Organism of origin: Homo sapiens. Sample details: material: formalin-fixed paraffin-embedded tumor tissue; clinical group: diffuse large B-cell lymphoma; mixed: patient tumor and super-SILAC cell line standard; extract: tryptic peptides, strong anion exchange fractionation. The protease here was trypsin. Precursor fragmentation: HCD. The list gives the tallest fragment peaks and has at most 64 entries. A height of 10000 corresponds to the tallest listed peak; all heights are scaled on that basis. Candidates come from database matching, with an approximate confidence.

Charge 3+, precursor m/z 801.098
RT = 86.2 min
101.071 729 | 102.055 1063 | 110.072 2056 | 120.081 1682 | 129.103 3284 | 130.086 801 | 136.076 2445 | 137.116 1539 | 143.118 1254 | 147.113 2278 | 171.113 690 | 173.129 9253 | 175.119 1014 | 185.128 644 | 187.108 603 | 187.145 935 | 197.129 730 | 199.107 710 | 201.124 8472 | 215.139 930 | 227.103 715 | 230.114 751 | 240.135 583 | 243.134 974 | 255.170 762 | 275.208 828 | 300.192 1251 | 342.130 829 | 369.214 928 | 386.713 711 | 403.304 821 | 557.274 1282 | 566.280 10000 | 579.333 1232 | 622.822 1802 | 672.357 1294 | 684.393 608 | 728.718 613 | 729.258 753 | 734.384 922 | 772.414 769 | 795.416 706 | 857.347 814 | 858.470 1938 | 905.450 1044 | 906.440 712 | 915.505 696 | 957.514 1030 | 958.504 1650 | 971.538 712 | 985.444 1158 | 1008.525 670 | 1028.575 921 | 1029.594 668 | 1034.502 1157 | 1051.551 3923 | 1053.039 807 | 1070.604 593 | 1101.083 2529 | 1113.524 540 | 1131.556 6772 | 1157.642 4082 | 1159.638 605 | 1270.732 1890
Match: TLVSVTKEGLELPEDEEEKKK
Confidence in the match: 90%
Formula: C104H177N25O39
Calculated monoisotopic mass: 2400.2636 Da
Bonds covered: 8 of 20
Protein match: Heat shock protein HSP 90-alpha (HSP90AA1, P07900)
Location: 540-560
Order taken from the database: T1-L2, V3-E11, D15-E18
Annotated peaks: {"102.055": "E immonium", "129.103": "y1-H2O", "130.086": "y1-NH3", "147.113": "y1", "187.145": "a2", "197.129": "b2-H2O", "215.139": "b2", "275.208": "y2", "300.192": "LVS internal", "342.130": "PED internal", "386.713": "y6-H2O++", "403.304": "y3", "557.274": "y9-H2O++", "566.280": "y9++", "622.822": "y10++", "684.393": "b13++", "729.258": "PEDEEE internal", "772.414": "y6-H2O", "795.416": "parent-NH3+++", "905.450": "y7", "1034.502": "y8", "1131.556": "y9", "1157.642": "b11", "1270.732": "b12"}